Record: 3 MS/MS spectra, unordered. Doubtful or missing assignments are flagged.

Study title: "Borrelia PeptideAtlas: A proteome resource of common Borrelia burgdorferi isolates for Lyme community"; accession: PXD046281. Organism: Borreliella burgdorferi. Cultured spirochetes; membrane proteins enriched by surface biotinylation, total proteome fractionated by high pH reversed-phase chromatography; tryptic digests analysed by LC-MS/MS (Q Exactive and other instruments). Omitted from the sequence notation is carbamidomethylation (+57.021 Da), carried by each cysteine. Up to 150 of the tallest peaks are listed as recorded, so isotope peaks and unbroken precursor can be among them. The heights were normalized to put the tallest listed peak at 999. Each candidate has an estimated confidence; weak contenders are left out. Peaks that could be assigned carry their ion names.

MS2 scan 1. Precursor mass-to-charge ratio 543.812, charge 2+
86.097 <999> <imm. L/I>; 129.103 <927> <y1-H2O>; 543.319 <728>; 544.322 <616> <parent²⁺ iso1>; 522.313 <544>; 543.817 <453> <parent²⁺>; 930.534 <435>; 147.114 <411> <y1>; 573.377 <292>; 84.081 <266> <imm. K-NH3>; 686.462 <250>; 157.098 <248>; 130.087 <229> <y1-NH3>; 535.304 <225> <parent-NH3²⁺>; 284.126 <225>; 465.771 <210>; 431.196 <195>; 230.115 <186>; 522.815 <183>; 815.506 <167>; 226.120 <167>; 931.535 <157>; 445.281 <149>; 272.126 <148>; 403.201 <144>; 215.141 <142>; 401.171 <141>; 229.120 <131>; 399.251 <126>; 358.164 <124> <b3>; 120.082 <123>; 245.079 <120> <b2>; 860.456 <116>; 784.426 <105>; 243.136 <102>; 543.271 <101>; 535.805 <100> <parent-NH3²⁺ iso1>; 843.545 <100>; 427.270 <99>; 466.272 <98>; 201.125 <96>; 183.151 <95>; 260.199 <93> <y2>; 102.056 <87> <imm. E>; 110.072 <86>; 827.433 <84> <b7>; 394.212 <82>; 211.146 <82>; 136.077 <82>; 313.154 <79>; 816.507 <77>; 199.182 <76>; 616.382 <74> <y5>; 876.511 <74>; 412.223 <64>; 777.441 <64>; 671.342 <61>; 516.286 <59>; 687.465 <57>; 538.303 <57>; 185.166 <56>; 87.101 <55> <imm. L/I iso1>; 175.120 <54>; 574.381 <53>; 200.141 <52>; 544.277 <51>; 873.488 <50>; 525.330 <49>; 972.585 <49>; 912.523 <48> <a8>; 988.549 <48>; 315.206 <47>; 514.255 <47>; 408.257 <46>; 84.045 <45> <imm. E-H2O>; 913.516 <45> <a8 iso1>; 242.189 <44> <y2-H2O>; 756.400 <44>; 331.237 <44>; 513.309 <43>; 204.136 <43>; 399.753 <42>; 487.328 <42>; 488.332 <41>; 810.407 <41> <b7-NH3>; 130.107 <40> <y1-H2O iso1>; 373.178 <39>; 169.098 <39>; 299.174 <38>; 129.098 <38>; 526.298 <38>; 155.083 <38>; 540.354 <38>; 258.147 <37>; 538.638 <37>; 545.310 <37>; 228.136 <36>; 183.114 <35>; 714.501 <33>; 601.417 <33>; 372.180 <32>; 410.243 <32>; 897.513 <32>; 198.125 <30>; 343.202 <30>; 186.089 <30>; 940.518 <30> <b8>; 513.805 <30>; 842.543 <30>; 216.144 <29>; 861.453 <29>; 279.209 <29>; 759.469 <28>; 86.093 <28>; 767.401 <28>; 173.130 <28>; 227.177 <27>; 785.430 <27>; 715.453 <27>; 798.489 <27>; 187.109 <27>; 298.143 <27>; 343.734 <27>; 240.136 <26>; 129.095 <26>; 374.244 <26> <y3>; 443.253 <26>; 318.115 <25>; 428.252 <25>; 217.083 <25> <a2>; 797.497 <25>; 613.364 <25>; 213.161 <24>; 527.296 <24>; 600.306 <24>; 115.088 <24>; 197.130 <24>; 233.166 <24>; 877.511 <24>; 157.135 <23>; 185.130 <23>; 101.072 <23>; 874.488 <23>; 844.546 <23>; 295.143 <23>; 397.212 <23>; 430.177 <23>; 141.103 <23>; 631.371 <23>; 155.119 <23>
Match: N(+0.98)ELIKNNLK 99%
Bonds covered: 6 of 8

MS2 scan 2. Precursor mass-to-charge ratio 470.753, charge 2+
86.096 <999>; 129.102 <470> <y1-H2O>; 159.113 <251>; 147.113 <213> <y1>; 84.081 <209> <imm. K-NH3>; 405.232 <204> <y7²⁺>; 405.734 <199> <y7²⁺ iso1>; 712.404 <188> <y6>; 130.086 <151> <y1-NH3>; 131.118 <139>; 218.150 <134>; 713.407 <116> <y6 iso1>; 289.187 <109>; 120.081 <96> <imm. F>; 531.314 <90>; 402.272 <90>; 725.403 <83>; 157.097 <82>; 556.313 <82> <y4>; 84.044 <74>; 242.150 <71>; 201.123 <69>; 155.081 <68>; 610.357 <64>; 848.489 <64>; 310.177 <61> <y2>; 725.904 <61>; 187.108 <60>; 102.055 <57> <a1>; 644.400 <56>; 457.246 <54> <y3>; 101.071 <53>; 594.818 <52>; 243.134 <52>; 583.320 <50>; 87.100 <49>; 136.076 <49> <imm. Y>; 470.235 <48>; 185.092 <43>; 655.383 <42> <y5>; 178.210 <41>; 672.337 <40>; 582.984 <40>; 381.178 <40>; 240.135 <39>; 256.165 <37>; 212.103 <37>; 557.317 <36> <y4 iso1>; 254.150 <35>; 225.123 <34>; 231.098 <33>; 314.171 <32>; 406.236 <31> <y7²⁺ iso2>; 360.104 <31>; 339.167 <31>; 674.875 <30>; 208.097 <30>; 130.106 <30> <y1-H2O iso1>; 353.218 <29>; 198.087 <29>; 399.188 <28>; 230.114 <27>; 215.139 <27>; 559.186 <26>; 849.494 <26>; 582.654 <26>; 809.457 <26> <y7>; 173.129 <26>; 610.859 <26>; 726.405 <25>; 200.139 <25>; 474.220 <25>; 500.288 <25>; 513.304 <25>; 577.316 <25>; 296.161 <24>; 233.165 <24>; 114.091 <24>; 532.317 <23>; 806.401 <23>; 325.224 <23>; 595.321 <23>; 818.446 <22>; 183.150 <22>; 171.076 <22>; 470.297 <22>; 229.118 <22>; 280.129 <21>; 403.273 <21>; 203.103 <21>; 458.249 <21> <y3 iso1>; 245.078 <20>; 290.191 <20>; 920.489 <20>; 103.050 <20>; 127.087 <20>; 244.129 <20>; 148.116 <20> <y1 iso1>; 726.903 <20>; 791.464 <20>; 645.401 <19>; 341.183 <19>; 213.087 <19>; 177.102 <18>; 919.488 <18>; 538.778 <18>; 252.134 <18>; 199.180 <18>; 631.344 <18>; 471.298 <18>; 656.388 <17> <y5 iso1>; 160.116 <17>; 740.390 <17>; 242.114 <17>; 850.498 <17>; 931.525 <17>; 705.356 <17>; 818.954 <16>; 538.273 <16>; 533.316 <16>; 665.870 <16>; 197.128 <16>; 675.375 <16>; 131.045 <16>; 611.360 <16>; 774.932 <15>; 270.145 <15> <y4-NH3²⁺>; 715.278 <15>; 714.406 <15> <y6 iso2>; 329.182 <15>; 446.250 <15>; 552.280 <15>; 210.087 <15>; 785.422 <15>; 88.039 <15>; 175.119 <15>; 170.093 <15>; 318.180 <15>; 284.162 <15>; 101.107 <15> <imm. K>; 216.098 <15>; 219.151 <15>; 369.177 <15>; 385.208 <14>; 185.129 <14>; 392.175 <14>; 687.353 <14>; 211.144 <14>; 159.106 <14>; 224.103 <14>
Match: (+42.01)-SPGVVFYK as its M+2 isotope 90%
Bonds covered: 7 of 7

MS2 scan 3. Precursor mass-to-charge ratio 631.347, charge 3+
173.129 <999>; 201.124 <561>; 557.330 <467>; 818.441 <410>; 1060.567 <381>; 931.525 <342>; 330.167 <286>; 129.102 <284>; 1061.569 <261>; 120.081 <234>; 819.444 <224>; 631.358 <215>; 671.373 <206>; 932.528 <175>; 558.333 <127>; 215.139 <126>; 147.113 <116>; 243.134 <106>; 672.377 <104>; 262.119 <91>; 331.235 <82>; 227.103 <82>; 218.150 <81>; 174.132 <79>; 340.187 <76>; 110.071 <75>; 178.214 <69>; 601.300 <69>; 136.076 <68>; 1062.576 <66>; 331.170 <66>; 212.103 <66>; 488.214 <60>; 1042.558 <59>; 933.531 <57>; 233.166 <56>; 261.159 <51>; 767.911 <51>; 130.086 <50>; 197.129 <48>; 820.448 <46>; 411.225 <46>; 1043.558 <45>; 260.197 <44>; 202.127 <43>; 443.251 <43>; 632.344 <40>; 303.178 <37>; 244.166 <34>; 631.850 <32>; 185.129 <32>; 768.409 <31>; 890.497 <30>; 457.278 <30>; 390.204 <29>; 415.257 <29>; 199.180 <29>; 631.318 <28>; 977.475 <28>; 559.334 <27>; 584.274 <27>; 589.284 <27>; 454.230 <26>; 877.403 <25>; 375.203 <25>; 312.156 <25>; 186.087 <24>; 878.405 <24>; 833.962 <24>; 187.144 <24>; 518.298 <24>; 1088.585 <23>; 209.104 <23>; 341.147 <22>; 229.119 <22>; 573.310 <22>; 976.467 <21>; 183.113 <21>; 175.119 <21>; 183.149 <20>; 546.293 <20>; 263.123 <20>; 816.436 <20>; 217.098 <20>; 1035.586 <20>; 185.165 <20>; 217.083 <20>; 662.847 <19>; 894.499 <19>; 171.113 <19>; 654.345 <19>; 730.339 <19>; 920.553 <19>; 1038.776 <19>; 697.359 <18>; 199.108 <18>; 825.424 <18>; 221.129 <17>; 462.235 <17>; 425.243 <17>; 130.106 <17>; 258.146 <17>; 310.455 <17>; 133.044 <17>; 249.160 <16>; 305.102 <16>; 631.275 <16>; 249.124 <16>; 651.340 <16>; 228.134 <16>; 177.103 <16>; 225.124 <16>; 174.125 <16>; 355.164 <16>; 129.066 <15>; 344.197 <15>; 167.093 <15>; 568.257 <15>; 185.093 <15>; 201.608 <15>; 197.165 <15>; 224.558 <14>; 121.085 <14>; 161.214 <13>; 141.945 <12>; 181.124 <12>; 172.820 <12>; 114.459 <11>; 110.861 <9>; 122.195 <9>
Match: not identified